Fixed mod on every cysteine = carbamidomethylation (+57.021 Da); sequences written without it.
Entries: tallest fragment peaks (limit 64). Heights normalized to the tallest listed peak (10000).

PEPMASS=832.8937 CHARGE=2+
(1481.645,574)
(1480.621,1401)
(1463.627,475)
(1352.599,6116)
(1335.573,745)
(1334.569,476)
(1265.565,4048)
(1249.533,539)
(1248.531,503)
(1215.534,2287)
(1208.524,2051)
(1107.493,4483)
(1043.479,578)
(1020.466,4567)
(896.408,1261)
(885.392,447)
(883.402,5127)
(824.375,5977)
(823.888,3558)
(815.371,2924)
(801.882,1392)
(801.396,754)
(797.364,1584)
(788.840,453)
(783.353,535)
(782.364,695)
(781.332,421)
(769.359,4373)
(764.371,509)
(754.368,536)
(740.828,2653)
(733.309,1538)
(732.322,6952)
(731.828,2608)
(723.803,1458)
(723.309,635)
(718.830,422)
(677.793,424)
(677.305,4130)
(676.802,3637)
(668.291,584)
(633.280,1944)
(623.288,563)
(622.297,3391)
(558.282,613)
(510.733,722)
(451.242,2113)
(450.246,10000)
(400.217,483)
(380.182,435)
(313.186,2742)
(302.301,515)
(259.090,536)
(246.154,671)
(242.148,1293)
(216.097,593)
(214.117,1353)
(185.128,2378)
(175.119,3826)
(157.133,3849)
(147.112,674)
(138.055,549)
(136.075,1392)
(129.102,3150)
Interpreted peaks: {"y1 +R": 175.119, "y2 +A": 246.154, "y4 +GF": 450.246, "y6 +GD": 622.297, "y7 +F": 769.359, "y8 +N": 883.402, "y9 +H": 1020.466, "y9++": 510.733, "y10 +S": 1107.493, "y11 +T": 1208.524, "y12 +G": 1265.565, "y12++": 633.280, "y13 +S": 1352.599, "y13++": 676.802, "y14++ +Q": 740.828, "y15++ +L": 797.364, "b2 +AL": 185.128, "b3 +Q": 313.186, "b4 +S": 400.217, "b6 +GT": 558.282, "b8 +SH": 782.364, "b9 +N": 896.408, "b10 +F": 1043.479, "b12 +GD": 1215.534, "y12-NH3": 1248.531, "y13-H2O": 1334.569, "y13-NH3": 1335.573, "y13-NH3++": 668.291, "y14-NH3": 1463.627, "y14-H2O++": 731.828, "y14-NH3++": 732.322, "b8-H2O": 764.371, "a2": 157.133, "prec-H2O++": 823.888, "prec-NH3++": 824.375, "int. QS": 216.097, "int. LQ": 242.148, "y13++ isotope": 677.305, "y12-NH3 isotope": 1249.533}
Rank 1: ALQSGTSHNFGDGFAR (prob. 99%)
Modified residues: none
Molecular formula: C71H105N23O24
Calculated monoisotopic mass: 1663.7703 Da
Mass error: +1.5 ppm
Intensity explained: 80%
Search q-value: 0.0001
Measured neutral mass: 1663.773 Da

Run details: The enzyme used for digestion was trypsin.